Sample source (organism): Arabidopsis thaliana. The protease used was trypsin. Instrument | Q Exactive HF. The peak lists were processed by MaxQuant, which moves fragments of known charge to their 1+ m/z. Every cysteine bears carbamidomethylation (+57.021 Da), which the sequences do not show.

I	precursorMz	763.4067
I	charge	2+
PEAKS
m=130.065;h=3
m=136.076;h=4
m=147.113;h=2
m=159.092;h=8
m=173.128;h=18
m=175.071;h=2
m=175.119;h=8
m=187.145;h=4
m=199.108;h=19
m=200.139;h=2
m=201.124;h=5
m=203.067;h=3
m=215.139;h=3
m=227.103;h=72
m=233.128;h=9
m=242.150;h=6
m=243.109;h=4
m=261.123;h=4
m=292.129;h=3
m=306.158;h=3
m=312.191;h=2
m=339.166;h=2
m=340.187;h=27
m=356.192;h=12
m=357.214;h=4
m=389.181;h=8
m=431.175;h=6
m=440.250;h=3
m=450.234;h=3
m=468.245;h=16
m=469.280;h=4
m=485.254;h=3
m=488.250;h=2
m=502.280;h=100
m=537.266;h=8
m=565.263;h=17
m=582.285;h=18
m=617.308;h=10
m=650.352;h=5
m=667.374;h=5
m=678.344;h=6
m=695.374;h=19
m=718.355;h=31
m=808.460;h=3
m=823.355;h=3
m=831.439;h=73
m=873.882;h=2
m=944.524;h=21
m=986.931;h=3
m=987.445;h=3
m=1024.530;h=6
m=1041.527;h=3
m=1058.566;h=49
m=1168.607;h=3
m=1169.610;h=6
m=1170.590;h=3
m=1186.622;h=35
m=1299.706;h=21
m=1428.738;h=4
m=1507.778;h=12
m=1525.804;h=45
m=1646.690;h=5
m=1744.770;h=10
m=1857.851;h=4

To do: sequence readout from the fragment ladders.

Precursor m/z = 763.4067, charge = 2+, neutral mass = 1524.799 Da.

The y ladder begins at 19.018 (water plus a proton) and is read from the C-terminus:
y1 175.119: +156.101 = R
y2 306.158: +131.039 = M
y4 502.280: +196.122 = a gap consistent with P + V
y5 617.308: +115.028 = D
y6 718.355: +101.047 = T
y7 831.439: +113.084 = L/I
y8 944.524: +113.085 = L/I
y9 1058.566: +114.042 = N
y10 1186.622: +128.056 = Q
y11 1299.706: +113.084 = L/I
y12 1428.738: +129.032 = E
Subtract the last y ion from the whole peptide (MH+): 97.07 = P

b series, N-terminal end first, starting from the mass of a proton (1.007):
b2 227.103: +226.096 = a gap consistent with E + P
b3 340.187: +113.084 = L/I
b4 468.245: +128.058 = Q
b5 582.285: +114.040 = N
b6 695.374: +113.089 = L/I
b7 808.460: +113.086 = L/I
b9 1024.530: +216.070 = a gap consistent with D + T, or E + S

Putting the steps together: PELQNLLTD[196.122 Da]MR. This is not a full sequence. L = Leu or Ile.

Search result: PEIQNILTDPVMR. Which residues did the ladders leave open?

PV accounts for the 196.122 gap (calc. 196.121).
Calculated mass 1524.797 Da; observed 1524.799 Da.

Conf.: 0.99
Annotated peaks:
y1 175.119
y2 306.158
y4 502.280
y5 617.308
y6 718.355
y7 831.439
y8 944.524
y9 1058.566
y10 1186.622
y11 1299.706
y11++ 650.352
y12 1428.738
b2 227.103
b3 340.187
b4 468.245
b5 582.285
b6 695.374
b7 808.460
b9 1024.530
y4-NH3 485.254
y10-H2O 1168.607
y10-NH3 1169.610
b4-H2O 450.234
b5-NH3 565.263
b6-NH3 678.344
a2 199.108
a3 312.191
a4 440.250
a6 667.374
prec 1525.804
int LT-CO 187.145
int LT 215.139
int IQ 242.150
int QN 243.109
int IQN 356.192
int IQNI 469.280